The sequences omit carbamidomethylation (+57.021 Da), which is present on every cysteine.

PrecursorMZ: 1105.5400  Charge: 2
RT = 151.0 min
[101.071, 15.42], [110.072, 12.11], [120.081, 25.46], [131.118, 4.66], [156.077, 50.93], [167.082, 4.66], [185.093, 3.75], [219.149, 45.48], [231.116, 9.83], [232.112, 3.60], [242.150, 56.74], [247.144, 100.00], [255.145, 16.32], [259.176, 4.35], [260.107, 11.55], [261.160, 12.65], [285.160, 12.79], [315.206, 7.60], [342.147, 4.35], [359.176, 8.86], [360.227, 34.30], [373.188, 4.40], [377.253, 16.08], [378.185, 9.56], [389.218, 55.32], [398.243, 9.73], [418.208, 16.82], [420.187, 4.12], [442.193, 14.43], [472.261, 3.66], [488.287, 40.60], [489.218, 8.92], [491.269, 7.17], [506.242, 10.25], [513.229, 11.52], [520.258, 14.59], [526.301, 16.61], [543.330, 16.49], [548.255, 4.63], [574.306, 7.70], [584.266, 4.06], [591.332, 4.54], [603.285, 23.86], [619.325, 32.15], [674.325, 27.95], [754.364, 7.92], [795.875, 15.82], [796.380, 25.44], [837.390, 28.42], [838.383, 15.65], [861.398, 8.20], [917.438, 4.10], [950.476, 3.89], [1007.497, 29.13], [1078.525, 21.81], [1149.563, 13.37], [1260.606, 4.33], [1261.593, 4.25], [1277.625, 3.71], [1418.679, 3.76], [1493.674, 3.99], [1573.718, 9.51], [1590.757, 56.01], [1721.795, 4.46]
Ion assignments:
- y1+ +H, 156.08
- y2+ +V, 255.15
- y3+ +Y, 418.21
- y5+ +GQ, 603.29
- y6+ +A, 674.33
- y7+ +Y, 837.39
- y8+ +L, 950.48
- y9+ +G, 1007.50
- y10+ +A, 1078.53
- y11+ +A, 1149.56
- y12+ +Q, 1277.63
- y15+ +PSE, 1590.76
- y15++, 795.88
- y16+ +M, 1721.80
- y16++, 861.40
- b2+ +VF, 247.14
- b3+ +L, 360.23
- b4+ +Q, 488.29
- b5+ +M, 619.33
- y12-NH3+, 1260.61
- y15-NH3+, 1573.72
- a2+, 219.15
- a5+, 591.33
- internal PS-H2O, 167.08
- internal PS, 185.09
- internal QM-CO, 232.11
- internal LQ, 242.15
- internal QM, 260.11
- internal FL, 261.16
- internal LQM, 373.19
- internal FLQ, 389.22
- internal YAGQ, 420.19
- internal PSEQ, 442.19
- internal PSEQA, 513.23
- internal FLQM, 520.26
- internal PSEQAA, 584.27
- immonium Q, 101.07
- immonium H, 110.07
- immonium F, 120.08
- y15++ isotope, 796.38
Candidate: VFLQMPSEQAAGLYAGQYVH isolated at M+1
Match probability: 90%
Cleavages seen: 15 of 19; Protein: Collagen alpha-1(VIII) chain (COL8A1, P27658); Protein's organism: Homo sapiens

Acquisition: Sample species: Homo sapiens. For these spectra the fragmentation method was HCD.